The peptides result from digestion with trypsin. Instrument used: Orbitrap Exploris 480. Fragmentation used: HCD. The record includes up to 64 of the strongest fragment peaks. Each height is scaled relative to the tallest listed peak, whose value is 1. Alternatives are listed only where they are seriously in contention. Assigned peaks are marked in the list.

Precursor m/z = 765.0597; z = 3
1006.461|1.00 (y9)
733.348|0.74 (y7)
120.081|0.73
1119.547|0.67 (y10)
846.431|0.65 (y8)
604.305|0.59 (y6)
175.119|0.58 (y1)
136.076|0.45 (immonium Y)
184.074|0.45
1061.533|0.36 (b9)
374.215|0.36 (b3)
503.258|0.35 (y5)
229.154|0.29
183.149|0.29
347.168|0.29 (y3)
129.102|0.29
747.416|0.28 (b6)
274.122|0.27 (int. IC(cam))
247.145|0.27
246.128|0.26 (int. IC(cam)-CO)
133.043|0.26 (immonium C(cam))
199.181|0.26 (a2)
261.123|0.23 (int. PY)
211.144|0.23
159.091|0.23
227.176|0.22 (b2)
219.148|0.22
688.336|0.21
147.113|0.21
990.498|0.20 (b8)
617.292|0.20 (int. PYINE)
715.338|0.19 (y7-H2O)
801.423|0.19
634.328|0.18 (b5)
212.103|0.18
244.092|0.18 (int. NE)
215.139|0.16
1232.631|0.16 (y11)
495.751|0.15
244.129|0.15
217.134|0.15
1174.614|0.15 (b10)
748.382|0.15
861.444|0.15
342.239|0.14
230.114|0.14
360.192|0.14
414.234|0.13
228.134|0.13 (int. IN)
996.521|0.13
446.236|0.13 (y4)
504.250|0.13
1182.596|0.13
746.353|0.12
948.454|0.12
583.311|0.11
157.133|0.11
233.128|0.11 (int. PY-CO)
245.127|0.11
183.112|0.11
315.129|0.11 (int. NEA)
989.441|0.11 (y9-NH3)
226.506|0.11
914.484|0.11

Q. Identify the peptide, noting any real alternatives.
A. ILM(ox)PYINEAIIC(cam)LETGVGDR
Match probability: 0.99

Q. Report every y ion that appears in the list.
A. y1, y3, y4, y5, y6, y7, y8, y9, y10 and y11.

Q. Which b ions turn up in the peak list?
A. b2, b3, b5, b6, b8, b9 and b10.